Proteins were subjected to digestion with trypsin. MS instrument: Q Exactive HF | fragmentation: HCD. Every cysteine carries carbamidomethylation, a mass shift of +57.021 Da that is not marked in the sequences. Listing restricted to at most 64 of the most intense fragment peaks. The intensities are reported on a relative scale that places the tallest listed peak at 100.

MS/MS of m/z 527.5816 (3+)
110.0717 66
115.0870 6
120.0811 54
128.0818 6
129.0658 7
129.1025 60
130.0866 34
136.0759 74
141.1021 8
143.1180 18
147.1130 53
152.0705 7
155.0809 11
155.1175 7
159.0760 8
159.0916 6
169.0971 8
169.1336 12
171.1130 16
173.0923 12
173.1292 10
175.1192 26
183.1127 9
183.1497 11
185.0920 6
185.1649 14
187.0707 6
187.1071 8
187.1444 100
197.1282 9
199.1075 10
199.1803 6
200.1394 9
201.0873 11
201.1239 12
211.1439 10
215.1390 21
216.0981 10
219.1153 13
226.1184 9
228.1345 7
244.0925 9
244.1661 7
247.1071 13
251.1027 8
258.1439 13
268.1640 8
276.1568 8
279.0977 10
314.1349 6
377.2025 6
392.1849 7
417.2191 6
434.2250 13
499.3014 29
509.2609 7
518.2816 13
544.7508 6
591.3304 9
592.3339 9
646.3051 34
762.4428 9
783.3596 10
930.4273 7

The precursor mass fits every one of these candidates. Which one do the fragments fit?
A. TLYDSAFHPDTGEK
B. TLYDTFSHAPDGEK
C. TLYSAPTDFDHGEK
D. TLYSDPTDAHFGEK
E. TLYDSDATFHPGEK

Chosen: A (TLYDSAFHPDTGEK). Matched b and y fragment ions: 9 for A, 4 for B, 3 for C, 3 for D and 4 for E.

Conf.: 99%
Assigned peaks: {"187.1444": "a2", "136.0759": "imm(Y)", "110.0717": "imm(H)", "129.1025": "y1-H2O", "120.0811": "imm(F)", "147.1130": "y1", "130.0866": "y1-NH3", "646.3051": "y6", "215.1390": "b2", "258.1439": "y2-H2O", "434.2250": "y4", "279.0977": "internal YD", "783.3596": "y7", "197.1282": "b2-H2O", "251.1027": "internal YD-CO", "159.0760": "internal SA", "276.1568": "y2", "392.1849": "y7^2+", "930.4273": "y8", "544.7508": "y10^2+", "187.0707": "internal GE", "314.1349": "internal PDT"}